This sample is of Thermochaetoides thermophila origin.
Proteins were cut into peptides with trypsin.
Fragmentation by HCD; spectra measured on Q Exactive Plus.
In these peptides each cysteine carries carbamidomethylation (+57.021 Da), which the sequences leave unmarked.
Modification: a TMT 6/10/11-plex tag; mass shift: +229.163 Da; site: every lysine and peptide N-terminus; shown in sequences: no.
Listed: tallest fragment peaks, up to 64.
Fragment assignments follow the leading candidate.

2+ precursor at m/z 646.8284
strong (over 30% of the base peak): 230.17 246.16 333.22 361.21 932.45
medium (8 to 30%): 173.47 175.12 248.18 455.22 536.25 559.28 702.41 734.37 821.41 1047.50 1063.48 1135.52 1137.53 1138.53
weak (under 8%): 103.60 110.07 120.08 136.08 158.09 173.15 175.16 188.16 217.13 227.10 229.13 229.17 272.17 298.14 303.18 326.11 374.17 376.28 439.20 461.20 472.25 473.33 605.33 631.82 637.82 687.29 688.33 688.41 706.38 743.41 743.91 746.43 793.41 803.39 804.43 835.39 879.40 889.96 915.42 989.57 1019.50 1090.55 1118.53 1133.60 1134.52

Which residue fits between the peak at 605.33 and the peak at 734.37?
Gap 129.04: glutamate (E), residue mass 129.04.

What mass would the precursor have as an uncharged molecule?
A neutral mass of 1291.642 Da follows from (m/z − 1.00728) × 2.

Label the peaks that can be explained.
  175.12 y1
  246.16 y2
  472.25 y4
  559.28 y5
  688.33 y6
  835.39 y7
  932.45 y8
  361.21 b1
  605.33 b3
  734.37 b4
  821.41 b5
  1047.50 b7
  158.09 y1-17
  229.13 y2-17
  455.22 y4-17
  915.42 y8-17
  803.39 b5-18
  333.22 a1
  706.38 a4
  793.41 a5
  1019.50 a7
  637.82 prec-18^2+
  227.10 PE internal
  298.14 PEA internal
  374.17 PFE internal
  461.20 PFES internal
  687.29 PFESPE internal
  120.08 imm. F
  230.17 intact tag

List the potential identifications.
MPFESPEAR (confidence 0.99)